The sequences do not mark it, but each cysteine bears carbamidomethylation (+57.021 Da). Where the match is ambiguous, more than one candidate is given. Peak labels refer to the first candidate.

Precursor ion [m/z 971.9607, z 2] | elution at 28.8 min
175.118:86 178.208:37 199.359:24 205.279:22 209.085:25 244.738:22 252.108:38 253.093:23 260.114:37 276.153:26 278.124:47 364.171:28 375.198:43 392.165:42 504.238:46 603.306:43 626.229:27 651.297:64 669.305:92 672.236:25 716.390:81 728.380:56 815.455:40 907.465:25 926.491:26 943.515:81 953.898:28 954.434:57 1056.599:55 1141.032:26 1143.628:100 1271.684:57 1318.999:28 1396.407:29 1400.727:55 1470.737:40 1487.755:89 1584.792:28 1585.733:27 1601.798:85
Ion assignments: 175.118 -> y1; 252.108 -> HN internal; 278.124 -> b3-CH4SO; 375.198 -> y3; 392.165 -> b4-CH4SO; 504.238 -> y4; 603.306 -> y5; 672.236 -> b6; 716.390 -> y6; 815.455 -> y7; 926.491 -> y8-NH3; 943.515 -> y8; 1056.599 -> y9; 1143.628 -> y10; 1271.684 -> y11; 1400.727 -> y12; 1470.737 -> y13-NH3; 1487.755 -> y13; 1601.798 -> y14
Interpretation: M[Oxidation]GHNSEQSIQVIVEAER
Estimated confidence: high, 99%
Formula: C79H131N25O30S
Calculated mass: 1941.9214 Da
Share of listed intensity explained: 60%
Bonds covered: 13 of 16
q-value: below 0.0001
From protein: Glutathione hydrolase proenzyme (Fjoh_4506, A5FBB1)
Protein's organism: Flavobacterium johnsoniae
Measured neutral mass: 1941.907 Da
Stretches of unproven order: M1-H3, A15-E16

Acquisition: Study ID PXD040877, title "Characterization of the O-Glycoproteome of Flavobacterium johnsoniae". The sample originates from Flavobacterium johnsoniae UW101. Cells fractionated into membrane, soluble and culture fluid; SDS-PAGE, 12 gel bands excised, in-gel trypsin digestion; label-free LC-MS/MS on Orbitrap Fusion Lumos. Conditions of this sample: strain: UW101; material: soluble fraction; extract: SDS-PAGE gel bands, trypsin digest. The protease used was trypsin. The measurements were made on Orbitrap Fusion Lumos.